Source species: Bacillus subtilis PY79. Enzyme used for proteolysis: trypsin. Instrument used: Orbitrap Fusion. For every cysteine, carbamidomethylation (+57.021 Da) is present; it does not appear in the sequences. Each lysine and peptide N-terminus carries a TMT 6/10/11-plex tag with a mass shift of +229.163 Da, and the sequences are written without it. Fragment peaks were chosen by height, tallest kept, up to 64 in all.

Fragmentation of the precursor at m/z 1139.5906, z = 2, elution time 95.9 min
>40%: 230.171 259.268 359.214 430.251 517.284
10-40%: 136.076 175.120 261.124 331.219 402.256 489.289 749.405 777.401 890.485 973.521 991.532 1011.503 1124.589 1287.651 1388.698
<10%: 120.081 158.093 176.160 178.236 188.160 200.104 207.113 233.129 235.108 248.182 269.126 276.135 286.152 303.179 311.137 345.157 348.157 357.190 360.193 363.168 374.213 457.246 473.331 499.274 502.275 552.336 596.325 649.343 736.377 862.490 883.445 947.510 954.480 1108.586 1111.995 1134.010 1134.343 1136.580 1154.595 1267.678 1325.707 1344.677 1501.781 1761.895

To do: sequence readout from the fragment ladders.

Precursor at m/z 1139.5906 and 2+, hence neutral mass 2277.167 Da.

For the y series, read from the C-terminus and start from water plus a proton (19.018):
y1 175.120: +156.102 = R
y2 303.179: +128.059 = Q
y3 374.213: +71.034 = A
y4 502.275: +128.062 = Q
y5 649.343: +147.068 = F
y6 736.377: +87.034 = S
y7 883.445: +147.068 = F
y8 954.480: +71.035 = A
y9 1011.503: +57.023 = G
y10 1124.589: +113.086 = L/I
y11 1287.651: +163.062 = Y
y12 1388.698: +101.047 = T
y13 1501.781: +113.083 = L/I
y15 1761.895: +260.114 = a gap, perhaps L/I + M(+15.99), or P + Y
The last y ion falls 516.28 short of MH+, which corresponds to a gap, perhaps T + W, after taking off the terminal +229.16

Starting from a proton (1.007), the b series reads from the N-terminus:
b1 359.214: +358.207 = E with the terminal +229.16
b2 430.251: +71.037 = A
b3 517.284: +87.033 = S
b5 777.401: +260.117 = a gap, perhaps L/I + M(+15.99), or P + Y
b6 890.485: +113.084 = L/I
b7 991.532: +101.047 = T
b8 1154.595: +163.063 = Y
b9 1267.678: +113.083 = L/I

These steps get as far as EAS[260.117]LTYLGAFSFQAQR, leaving the gaps open. L stands for leucine or isoleucine, which have the same mass.

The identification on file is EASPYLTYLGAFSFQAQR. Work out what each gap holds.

260.117 Da is PY, whose residues add up to 260.116.
Total: 2277.163 Da calculated, 2277.167 Da from the precursor.

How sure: 99%
Assigned peaks: 175.12 y1, 303.18 y2, 374.21 y3, 502.28 y4, 649.34 y5, 736.38 y6, 883.45 y7, 954.48 y8, 1011.50 y9, 1124.59 y10, 1287.65 y11, 1388.70 y12, 1501.78 y13, 1761.90 y15, 359.21 b1, 430.25 b2, 517.28 b3, 777.40 b5, 890.49 b6, 991.53 b7, 1154.60 b8, 1267.68 b9, 158.09 y1-NH3, 286.15 y2-NH3, 357.19 y3-NH3, 499.27 b3-H2O, 596.33 b4-H2O, 973.52 b7-H2O, 1136.58 b8-H2O, 331.22 a1, 402.26 a2, 489.29 a3, 749.41 a5, 862.49 a6, 200.10 int. QA, 207.11 int. FS-CO, 233.13 int. PY-CO, 235.11 int. FS, 261.12 int. PY, 276.14 int. FQ, 345.16 int. SFQ-H2O, 348.16 int. SPY, 363.17 int. SFQ, 120.08 immonium F, 136.08 immonium Y, 230.17 intact tag